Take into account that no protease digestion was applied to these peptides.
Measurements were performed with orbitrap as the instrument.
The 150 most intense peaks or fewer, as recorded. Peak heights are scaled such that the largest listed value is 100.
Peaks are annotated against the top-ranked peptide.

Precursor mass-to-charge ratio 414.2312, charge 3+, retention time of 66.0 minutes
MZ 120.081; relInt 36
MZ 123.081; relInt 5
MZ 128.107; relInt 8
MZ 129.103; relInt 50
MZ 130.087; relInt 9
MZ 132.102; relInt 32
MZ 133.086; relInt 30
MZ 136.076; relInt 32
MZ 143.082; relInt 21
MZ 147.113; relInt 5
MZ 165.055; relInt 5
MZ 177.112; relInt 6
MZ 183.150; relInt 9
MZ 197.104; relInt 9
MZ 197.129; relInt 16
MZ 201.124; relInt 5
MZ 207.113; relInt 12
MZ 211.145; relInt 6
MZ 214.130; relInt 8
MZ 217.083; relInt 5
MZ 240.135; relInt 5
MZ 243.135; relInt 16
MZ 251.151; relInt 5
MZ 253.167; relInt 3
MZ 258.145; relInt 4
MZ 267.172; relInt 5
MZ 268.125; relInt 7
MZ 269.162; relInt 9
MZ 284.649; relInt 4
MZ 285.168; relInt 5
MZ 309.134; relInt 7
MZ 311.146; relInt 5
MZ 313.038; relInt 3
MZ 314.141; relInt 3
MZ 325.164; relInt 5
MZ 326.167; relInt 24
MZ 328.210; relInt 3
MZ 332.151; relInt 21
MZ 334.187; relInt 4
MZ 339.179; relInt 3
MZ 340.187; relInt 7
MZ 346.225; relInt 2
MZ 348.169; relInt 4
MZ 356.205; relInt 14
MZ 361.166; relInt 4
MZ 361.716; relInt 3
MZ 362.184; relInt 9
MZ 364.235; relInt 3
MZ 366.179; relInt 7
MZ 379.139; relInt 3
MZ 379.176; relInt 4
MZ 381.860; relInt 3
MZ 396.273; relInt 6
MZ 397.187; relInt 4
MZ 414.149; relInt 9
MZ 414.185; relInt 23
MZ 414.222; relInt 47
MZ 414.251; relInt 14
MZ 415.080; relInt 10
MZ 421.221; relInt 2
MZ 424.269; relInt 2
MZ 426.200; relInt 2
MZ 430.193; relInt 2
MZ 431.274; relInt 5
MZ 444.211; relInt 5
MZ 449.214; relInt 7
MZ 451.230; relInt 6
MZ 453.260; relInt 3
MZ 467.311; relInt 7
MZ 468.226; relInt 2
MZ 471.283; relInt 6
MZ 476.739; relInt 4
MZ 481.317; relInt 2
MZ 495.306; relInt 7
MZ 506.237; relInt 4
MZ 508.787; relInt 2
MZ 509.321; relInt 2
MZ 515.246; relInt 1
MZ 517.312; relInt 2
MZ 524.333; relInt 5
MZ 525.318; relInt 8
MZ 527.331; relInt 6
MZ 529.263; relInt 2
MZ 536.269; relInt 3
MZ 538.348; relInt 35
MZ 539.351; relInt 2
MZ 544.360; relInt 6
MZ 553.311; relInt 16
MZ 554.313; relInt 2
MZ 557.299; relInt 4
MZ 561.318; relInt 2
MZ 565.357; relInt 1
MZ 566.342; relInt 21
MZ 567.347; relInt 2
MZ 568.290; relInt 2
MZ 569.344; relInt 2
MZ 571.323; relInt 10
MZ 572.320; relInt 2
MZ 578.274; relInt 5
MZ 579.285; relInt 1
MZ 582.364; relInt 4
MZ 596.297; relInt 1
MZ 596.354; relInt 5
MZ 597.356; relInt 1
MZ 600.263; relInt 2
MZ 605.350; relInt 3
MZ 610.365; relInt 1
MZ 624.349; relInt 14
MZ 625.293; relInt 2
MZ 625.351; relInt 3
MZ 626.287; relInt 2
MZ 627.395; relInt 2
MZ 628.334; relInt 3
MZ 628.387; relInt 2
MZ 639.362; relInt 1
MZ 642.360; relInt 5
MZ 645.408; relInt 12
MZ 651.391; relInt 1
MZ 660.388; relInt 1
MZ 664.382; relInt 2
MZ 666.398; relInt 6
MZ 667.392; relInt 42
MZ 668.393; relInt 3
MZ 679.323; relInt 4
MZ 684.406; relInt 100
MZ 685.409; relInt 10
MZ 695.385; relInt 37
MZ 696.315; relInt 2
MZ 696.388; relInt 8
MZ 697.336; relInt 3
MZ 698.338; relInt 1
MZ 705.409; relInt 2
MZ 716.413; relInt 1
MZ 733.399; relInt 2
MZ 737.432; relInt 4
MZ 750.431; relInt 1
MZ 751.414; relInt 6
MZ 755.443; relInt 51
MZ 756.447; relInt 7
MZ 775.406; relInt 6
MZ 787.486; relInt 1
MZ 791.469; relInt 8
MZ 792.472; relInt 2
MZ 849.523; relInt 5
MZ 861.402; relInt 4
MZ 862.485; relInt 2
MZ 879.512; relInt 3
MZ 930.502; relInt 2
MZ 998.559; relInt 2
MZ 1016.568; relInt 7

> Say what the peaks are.
147.113 (y(1) +K) | 431.274 (y(3) +RQ) | 544.360 (y(4) +L) | 645.408 (y(5) +T) | 879.512 (y(7) +SF) | 1016.568 (y(8) +H) | 508.787 (y(8)^2+) | 362.184 (b(3) +(pyro)-QLH) | 449.214 (b(4) +S) | 697.336 (b(6) +FT) | 129.103 (y(1)-18) | 130.087 (y(1)-17) | 258.145 (y(2)-17) | 527.331 (y(4)-17) | 627.395 (y(5)-18) | 628.387 (y(5)-17) | 862.485 (y(7)-17) | 998.559 (y(8)-18) | 207.113 (b(2)-18) | 578.274 (b(5)-18) | 679.323 (b(6)-18) | 197.129 (a(2)) | 334.187 (a(3)) | 421.221 (a(4)) | 120.081 (immonium F) | 698.338 (b(6) isotope)

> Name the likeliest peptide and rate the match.
  (pyro)-QLHSFTLRQK	99%

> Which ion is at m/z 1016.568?
You are looking at y(8) at m/z 1016.568, which corresponds to the last 8 residues (HSFTLRQK), charge 1+.

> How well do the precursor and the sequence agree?
Using the theoretical m/z of 414.2314, one obtains an error of -0.5 ppm.

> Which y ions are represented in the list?
y1, y3, y4, y5, y7 and y8.

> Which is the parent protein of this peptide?
Leukocyte immunoglobulin-like receptor subfamily B member 4 (LILRB4, Q8NHJ6), residues 414 to 423.